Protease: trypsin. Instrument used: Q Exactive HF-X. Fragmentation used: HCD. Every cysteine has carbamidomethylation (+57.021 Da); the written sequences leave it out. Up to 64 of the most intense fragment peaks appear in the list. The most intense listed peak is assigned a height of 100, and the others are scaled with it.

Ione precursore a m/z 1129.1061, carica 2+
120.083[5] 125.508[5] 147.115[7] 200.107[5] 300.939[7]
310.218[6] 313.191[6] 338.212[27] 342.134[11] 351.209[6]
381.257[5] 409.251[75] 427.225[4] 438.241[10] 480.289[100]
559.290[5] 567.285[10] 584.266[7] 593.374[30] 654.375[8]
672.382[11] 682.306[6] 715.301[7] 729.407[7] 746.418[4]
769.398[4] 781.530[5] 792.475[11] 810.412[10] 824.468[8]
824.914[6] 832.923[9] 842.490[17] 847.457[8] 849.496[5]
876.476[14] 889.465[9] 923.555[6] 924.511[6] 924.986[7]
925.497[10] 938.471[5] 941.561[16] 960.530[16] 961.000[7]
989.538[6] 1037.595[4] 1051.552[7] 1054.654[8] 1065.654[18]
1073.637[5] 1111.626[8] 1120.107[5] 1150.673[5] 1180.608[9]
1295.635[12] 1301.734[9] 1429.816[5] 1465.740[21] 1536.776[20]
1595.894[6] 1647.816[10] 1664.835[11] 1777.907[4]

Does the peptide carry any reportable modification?
Yes, namely cyclisation to pyroglutamate on the N-terminus.

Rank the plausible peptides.
[-17.0265]-QLIAAIQAGIDELQKDESGFK (99%)

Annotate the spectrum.
- 120.083: F immonium
- 147.115: y1
- 200.107: int(QA)
- 310.218: a3
- 313.191: int(AIQ)
- 338.212: b3
- 351.209: y3
- 381.257: a4
- 409.251: b4
- 438.241: y4
- 480.289: b5
- 567.285: y5
- 593.374: b6
- 792.475: b8
- 810.412: y7
- 832.923: y15 2+
- 849.496: b9
- 889.465: y16 2+
- 924.986: y17 2+
- 938.471: y8
- 1051.552: y9
- 1120.107: precursor-H2O 2+
- 1180.608: y10
- 1295.635: y11
- 1301.734: b13-H2O
- 1465.740: y13
- 1536.776: y14
- 1647.816: y15-NH3
- 1664.835: y15
- 1777.907: y16

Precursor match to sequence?
The calculated m/z equals 1129.0892; accordingly, the error equals +15.0 ppm.

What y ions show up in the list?
y1, y3, y4, y5, y7, y8, y9, y10, y11, y13, y14, y15, y16 and y17.

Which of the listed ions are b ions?
b3, b4, b5, b6, b8 and b9.

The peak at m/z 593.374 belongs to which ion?
The ion b6 accounts for m/z 593.374: the first 6 residues (QLIAAI), charge 1+.